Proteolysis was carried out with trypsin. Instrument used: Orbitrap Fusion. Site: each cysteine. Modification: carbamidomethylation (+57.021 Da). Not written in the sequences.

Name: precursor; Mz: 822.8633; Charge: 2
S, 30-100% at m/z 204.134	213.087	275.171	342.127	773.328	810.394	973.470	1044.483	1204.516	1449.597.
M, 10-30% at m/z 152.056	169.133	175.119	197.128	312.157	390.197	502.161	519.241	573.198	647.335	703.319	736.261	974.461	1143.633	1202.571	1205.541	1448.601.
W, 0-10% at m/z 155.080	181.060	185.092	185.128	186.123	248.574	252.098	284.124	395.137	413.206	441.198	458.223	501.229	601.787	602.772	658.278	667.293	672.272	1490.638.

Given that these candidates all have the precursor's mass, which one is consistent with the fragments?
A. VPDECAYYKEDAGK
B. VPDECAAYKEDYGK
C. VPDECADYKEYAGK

VPDECAYYKEDAGK (A). Tally of matched b and y ions: 16 for A, 12 for B and 13 for C.

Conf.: confident, 99%
Ion assignments: 169.13: a2, 185.09: internal PD-CO, 186.12: y2-H2O, 197.13: b2, 204.13: y2, 213.09: internal PD, 275.17: y3, 312.16: b3, 342.13: internal PDE, 390.20: y4, 395.14: internal CAY, 413.21: a4, 441.20: b4, 501.23: y5-H2O, 502.16: internal PDEC, 519.24: y5, 573.20: internal PDECA, 602.77: y10 2+, 647.34: y6, 658.28: y11-H2O 2+, 667.29: y11 2+, 672.27: b6, 736.26: internal PDECAY, 773.33: y13 2+, 810.39: y7, 973.47: y8, 1204.52: y10, 1448.60: y12, 1449.60: y12 13C